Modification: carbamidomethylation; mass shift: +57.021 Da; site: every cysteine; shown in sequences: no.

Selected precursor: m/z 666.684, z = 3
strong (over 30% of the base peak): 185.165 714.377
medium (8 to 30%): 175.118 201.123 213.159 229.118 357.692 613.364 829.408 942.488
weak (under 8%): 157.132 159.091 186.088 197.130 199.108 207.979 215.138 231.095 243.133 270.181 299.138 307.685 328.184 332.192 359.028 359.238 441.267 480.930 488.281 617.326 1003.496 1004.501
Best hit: LVLDLETNGTLDPEEAIR (confidence 0.99)
PTMs: none; Matched intensity: 78%; Species: Pseudomonas aeruginosa
Peak labels:
175.118 y1
359.238 y3
488.281 y4
617.326 y5
714.377 y6
357.692 y6^2+
829.408 y7
942.488 y8
213.159 b2
441.267 b4
185.165 a2
197.130 internal TL-18
201.123 internal LD-28
215.138 internal TL
229.118 internal LD
231.095 internal ET
243.133 internal LE
328.184 internal VLD

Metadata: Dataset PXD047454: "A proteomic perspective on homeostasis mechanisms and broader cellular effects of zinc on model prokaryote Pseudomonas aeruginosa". Organism of origin: Pseudomonas aeruginosa PAO1. Proteomic study of how zinc availability affects Pseudomonas aeruginosa, comparing cultures grown in M9 minimal medium with or without 14.2 µM added Zn2+. Strain MPAO1 and a cntM knockout unable to make the zinc-complexing metabolite pseudopaline were used, with biological triplicates analysed by both DDA and DIA. Experimental condition: material: cells; medium: M9 minimal medium; time: 16 h (mid-log phase). Digestion protease: trypsin. Note that the instrument was Q Exactive.